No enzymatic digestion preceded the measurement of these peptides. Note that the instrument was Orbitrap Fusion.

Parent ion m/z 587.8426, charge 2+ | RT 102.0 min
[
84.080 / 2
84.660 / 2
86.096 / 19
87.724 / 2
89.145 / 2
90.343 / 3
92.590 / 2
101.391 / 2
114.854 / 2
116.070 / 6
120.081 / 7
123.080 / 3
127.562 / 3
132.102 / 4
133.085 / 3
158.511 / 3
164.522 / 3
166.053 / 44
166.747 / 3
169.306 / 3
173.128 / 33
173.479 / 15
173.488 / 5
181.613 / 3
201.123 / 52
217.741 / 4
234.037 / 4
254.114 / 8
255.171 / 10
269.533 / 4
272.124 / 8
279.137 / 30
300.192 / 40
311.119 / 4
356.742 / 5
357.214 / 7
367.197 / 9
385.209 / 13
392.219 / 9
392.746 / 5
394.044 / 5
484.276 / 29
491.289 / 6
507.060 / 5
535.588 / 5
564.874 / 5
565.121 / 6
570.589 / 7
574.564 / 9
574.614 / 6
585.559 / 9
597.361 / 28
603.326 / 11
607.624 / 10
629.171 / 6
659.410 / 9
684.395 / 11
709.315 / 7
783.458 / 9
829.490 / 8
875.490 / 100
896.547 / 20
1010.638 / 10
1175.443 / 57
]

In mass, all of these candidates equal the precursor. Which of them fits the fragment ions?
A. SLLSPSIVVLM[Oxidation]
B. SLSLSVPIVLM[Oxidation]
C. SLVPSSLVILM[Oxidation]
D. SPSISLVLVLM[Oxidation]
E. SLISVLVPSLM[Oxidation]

C

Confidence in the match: 98%
Labelled peaks:
| m/z | ion |
|---|---|
| 86.096 | immonium L/I |
| 166.053 | y(1) |
| 173.128 | a(2) |
| 201.123 | b(2) |
| 254.114 | internal-PSS-18 |
| 272.124 | internal-PSS |
| 279.137 | y(2) |
| 300.192 | b(3) |
| 385.209 | internal-PSSL |
| 392.219 | y(3) |
| 484.276 | b(5) |
| 491.289 | y(4) |
| 597.361 | internal-PSSLVI |
| 684.395 | b(7) |
| 783.458 | b(8) |
| 875.490 | y(8) |
| 896.547 | b(9) |